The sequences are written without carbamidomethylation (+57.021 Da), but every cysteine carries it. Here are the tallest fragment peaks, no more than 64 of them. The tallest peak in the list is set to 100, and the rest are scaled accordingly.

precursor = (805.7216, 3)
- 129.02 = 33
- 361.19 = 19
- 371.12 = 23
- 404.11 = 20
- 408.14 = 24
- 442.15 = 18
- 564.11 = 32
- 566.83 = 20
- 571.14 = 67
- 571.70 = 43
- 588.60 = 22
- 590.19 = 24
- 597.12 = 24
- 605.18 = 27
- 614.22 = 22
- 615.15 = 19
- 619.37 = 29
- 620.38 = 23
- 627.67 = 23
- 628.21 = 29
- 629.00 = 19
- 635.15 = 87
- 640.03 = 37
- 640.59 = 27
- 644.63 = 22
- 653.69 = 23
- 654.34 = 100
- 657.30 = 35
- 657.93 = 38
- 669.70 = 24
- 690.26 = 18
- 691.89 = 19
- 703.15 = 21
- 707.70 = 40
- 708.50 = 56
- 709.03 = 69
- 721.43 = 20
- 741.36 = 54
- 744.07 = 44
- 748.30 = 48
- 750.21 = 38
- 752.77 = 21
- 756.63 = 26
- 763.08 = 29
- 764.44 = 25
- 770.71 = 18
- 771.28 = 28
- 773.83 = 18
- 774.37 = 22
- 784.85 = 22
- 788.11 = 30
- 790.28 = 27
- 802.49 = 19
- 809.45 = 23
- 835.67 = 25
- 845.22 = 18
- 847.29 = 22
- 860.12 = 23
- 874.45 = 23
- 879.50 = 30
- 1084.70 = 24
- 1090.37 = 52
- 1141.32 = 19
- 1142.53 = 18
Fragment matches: 654.34 is b11-H2O 2+, 635.15 is y6, 571.14 is b9 2+, 1090.37 is y11, 748.30 is y7, 750.21 is b6-H2O, 129.02 is y1-H2O, 564.11 is y5, 763.08 is y21 3+, 627.67 is b10 2+, 371.12 is b3, 784.85 is b14 2+, 847.29 is y8, 614.22 is b5-NH3, 404.11 is y4, 1141.32 is b9, 691.89 is b12 2+, 442.15 is b7 2+
Assignment: KLEPYHDEELAGGEVIACEAGK, 99%
Formula: C104H163N27O37S
Calculated monoisotopic mass: 2414.1424 Da
Precursor error: +0.2 ppm
Share of listed intensity explained: 35%
Taxon: Trichodesmium erythraeum
Order taken from the database: L2-E3, P4-D7, G13-E14, E19-K22

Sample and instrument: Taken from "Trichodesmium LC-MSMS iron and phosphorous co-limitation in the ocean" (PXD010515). organism=Trichodesmium erythraeum IMS101. Sample details: strain: IMS101. The sample was digested using trypsin. Which instrument? Orbitrap Fusion. The fragment scans are low resolution (about ±0.5 m/z).